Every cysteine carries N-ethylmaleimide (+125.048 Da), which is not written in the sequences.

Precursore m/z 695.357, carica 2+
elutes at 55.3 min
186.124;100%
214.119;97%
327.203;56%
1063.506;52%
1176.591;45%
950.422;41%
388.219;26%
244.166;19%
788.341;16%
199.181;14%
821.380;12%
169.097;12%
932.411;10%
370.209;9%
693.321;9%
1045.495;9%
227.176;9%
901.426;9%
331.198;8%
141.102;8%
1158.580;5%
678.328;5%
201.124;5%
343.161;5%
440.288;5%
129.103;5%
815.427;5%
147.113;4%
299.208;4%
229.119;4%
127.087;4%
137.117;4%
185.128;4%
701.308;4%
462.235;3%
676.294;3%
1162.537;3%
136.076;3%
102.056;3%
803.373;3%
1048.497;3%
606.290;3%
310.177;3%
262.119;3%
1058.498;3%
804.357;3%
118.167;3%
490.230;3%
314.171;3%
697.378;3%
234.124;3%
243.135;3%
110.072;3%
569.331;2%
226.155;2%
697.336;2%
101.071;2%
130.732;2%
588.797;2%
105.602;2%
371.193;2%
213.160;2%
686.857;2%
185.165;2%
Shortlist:
- NVIIEQSW(diox)GSPK (prob. 90%)
Monoisotopic mass: 1388.6936 Da | Explained intensity: 82% | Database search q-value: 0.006 | Precursor neutral mass: 1388.699 Da
Assignments: 101.071 -> immonium Q | 102.056 -> immonium E | 129.103 -> y1-18 | 147.113 -> y1 | 185.165 -> int VI-28 | 186.124 -> a2 | 199.181 -> int II-28 | 213.160 -> int VI | 214.119 -> b2 | 226.155 -> y2-18 | 227.176 -> int II | 243.135 -> int IE | 244.166 -> y2 | 299.208 -> a3 | 310.177 -> b3-17 | 314.171 -> y3-17 | 327.203 -> b3 | 331.198 -> y3 | 370.209 -> y4-18 | 371.193 -> y4-17 | 388.219 -> y4 | 440.288 -> b4 | 569.331 -> b5 | 588.797 -> y10^2+ | 606.290 -> y5 | 676.294 -> y6-17 | 693.321 -> y6 | 803.373 -> y7-18 | 804.357 -> y7-17 | 821.380 -> y7 | 932.411 -> y8-18 | 950.422 -> y8 | 1045.495 -> y9-18 | 1063.506 -> y9 | 1158.580 -> y10-18 | 1176.591 -> y10

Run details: In terms of species, the sample is from Drosophila melanogaster. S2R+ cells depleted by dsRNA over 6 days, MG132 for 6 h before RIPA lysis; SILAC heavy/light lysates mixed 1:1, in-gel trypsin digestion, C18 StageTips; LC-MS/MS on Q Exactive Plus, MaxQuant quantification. Conditions of this sample: strain: S2R+; material: cells; silac mix: Hakai knockdown (heavy) vs lacZ control knockdown (light), forward. The proteins had been digested by trypsin. Data were collected with HCD fragmentation on Q Exactive Plus.